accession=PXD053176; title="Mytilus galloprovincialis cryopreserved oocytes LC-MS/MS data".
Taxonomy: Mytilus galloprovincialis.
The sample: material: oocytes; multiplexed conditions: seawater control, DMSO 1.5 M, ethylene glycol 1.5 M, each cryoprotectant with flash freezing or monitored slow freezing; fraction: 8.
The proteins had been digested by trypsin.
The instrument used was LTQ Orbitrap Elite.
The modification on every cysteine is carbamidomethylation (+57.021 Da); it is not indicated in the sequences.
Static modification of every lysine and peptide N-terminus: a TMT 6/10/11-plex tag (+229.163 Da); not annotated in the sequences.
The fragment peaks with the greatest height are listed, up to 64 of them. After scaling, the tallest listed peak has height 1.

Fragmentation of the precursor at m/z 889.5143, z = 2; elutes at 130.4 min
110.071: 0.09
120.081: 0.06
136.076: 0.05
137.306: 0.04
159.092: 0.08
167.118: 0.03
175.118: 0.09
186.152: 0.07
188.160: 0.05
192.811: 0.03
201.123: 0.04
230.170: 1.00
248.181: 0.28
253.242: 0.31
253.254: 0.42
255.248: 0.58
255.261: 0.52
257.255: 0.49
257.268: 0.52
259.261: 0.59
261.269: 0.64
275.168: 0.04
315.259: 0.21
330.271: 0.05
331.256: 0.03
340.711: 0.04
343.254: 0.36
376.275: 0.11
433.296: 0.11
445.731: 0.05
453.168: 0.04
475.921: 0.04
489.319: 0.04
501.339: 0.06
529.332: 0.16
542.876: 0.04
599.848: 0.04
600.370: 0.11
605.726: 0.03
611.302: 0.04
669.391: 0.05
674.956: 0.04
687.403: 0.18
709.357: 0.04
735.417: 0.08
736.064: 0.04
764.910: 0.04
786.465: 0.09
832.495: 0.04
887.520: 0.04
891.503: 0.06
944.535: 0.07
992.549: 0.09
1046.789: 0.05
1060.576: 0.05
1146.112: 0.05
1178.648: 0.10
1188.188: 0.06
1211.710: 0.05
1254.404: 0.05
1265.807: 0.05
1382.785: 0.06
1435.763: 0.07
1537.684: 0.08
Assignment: LWASVTGVSNTGK [near certain]
PTMs: only the fixed ones | Calculated monoisotopic mass: 1777.0140 Da | Backbone bonds with an ion: 10 of 12 | Observed mass: 1777.014 Da
Fragment ions: 159.09 -> imm(W), 230.17 -> whole tag, 315.26 -> a1, 343.25 -> b1, 376.28 -> y1, 433.30 -> y2, 501.34 -> a2, 529.33 -> b2, 600.37 -> b3, 669.39 -> b4-H2O, 687.40 -> b4, 735.42 -> y5, 786.47 -> b5, 887.52 -> b6, 891.50 -> y7, 944.54 -> b7, 992.55 -> y8, 1178.65 -> y10, 1435.76 -> y12